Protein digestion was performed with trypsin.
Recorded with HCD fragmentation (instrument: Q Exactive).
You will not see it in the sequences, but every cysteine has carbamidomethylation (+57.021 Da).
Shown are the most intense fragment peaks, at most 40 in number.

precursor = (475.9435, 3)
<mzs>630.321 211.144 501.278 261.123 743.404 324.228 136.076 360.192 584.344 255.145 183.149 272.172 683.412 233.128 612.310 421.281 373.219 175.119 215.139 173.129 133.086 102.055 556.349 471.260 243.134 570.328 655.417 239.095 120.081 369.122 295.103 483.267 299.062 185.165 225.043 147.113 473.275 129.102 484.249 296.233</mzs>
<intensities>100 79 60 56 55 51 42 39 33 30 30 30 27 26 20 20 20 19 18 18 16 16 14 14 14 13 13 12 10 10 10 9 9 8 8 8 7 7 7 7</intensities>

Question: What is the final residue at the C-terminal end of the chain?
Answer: Arginine (R).

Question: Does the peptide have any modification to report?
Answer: None.

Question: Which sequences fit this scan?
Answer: PLIPYVIEQTPR
Chance of being right: 99%

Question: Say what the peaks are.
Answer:
102.06	Imm-E
136.08	Imm-Y
175.12	y1
183.15	a2
211.14	b2
215.14	internal IE-CO
233.13	internal PY-CO
243.13	internal IE
255.15	y2-NH3
261.12	internal PY
272.17	y2
296.23	a3
324.23	b3
360.19	internal PYV
373.22	y3
421.28	b4
473.28	internal IPYV
483.27	y4-H2O
484.25	y4-NH3
501.28	y4
556.35	a5
584.34	b5
612.31	y5-H2O
630.32	y5
655.42	a6
683.41	b6
743.40	y6

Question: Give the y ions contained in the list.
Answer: y1, y2, y3, y4, y5 and y6.

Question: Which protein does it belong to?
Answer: ATP-dependent Clp protease proteolytic subunit (clpP, B5Y8Q6, Coprothermobacter proteolyticus), residues 3 to 14.